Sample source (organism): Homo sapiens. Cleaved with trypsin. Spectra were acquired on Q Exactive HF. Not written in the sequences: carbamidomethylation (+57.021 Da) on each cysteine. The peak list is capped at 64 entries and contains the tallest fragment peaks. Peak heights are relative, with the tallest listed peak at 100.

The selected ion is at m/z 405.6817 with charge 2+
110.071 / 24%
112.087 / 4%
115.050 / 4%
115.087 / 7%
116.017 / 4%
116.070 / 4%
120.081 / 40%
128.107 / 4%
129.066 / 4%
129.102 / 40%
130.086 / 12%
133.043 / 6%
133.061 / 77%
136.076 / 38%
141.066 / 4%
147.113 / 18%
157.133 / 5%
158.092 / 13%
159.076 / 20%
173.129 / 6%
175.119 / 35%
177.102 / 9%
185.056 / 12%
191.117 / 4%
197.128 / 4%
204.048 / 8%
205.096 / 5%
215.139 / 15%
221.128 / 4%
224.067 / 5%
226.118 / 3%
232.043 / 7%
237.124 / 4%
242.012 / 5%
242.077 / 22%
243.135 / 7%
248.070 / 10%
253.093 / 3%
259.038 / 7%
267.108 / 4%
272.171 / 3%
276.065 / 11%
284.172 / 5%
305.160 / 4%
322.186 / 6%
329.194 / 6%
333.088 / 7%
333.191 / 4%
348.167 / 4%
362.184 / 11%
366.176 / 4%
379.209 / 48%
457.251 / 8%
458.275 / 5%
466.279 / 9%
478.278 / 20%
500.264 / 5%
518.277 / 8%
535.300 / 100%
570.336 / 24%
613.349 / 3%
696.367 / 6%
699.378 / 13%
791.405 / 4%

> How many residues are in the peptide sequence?
7 residues.

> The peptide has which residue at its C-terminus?
Arginine, R.

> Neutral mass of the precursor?
By the relation M = (m/z − 1.00728) × 2, M is 809.349 Da.

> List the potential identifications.
DCGVGFR
Probability: 0.99

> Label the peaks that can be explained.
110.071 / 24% unknown
112.087 / 4% imm R-NH3
115.050 / 4% unknown
115.087 / 7% unknown
116.017 / 4% unknown
116.070 / 4% unknown
120.081 / 40% imm F
128.107 / 4% unknown
129.066 / 4% unknown
129.102 / 40% unknown
130.086 / 12% unknown
133.043 / 6% imm C(cam)
133.061 / 77% unknown
136.076 / 38% unknown
141.066 / 4% unknown
147.113 / 18% unknown
157.133 / 5% unknown
158.092 / 13% y1-NH3
159.076 / 20% unknown
173.129 / 6% unknown
175.119 / 35% y1
177.102 / 9% unknown
185.056 / 12% unknown
191.117 / 4% unknown
197.128 / 4% unknown
204.048 / 8% unknown
205.096 / 5% unknown
215.139 / 15% unknown
221.128 / 4% unknown
224.067 / 5% unknown
226.118 / 3% unknown
232.043 / 7% unknown
237.124 / 4% unknown
242.012 / 5% unknown
242.077 / 22% unknown
243.135 / 7% unknown
248.070 / 10% a2
253.093 / 3% unknown
259.038 / 7% unknown
267.108 / 4% unknown
272.171 / 3% unknown
276.065 / 11% b2
284.172 / 5% unknown
305.160 / 4% y2-NH3
322.186 / 6% y2
329.194 / 6% unknown
333.088 / 7% b3
333.191 / 4% unknown
348.167 / 4% y6 2+
362.184 / 11% y3-NH3
366.176 / 4% unknown
379.209 / 48% y3
457.251 / 8% unknown
458.275 / 5% unknown
466.279 / 9% unknown
478.278 / 20% y4
500.264 / 5% unknown
518.277 / 8% y5-NH3
535.300 / 100% y5
570.336 / 24% unknown
613.349 / 3% unknown
696.367 / 6% unknown
699.378 / 13% unknown
791.405 / 4% unknown